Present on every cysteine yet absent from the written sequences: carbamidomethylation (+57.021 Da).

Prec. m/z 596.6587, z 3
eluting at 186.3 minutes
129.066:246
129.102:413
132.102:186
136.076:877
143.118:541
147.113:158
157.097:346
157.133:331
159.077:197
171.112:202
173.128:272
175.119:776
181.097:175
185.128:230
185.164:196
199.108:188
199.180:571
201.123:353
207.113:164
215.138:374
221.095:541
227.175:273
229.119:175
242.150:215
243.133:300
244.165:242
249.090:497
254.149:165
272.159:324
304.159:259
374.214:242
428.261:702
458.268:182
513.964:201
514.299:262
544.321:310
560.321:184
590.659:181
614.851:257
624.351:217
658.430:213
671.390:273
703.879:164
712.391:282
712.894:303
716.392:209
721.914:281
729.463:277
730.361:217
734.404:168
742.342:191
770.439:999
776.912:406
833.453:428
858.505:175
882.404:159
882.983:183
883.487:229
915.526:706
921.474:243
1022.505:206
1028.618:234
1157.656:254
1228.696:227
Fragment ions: y1 +R = 175.119, y5 = 658.430, y6 +A = 729.463, y7 +E = 858.505, y8 +G = 915.526, y8^2 = 458.268, y9 +L = 1028.618, y10 +E = 1157.656, y11 +A = 1228.696, y11^2 = 614.851, y12^2 +L = 671.390, y13^2 +T = 721.914, y14^2 +P = 770.439, y14^3 = 513.964, b2 +M[Oxidation]T = 249.090, b7-H2O = 742.342, a2 = 221.095, precursor-H2O^3 = 590.659, y14^3 M+1 = 514.299
Leading candidate: M[Oxidation]TPTLAELGEAELLKR
Match probability: 0.99
Modifications: oxidation on M1
Molecular formula: C77H134N20O26S
Theoretical neutral mass: 1786.9499 Da
Share of listed intensity explained: 34%
Precursor neutral mass: 1786.954 Da

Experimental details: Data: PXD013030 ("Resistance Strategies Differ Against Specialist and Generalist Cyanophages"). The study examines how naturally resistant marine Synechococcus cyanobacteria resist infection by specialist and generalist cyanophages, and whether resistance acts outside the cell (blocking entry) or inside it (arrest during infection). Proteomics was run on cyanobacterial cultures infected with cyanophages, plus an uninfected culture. Recorded for this sample: organism: Synechococcus; treatment: uninfected. The peptides come from proteins digested with trypsin. Spectra from Q Exactive, fragmentation method HCD.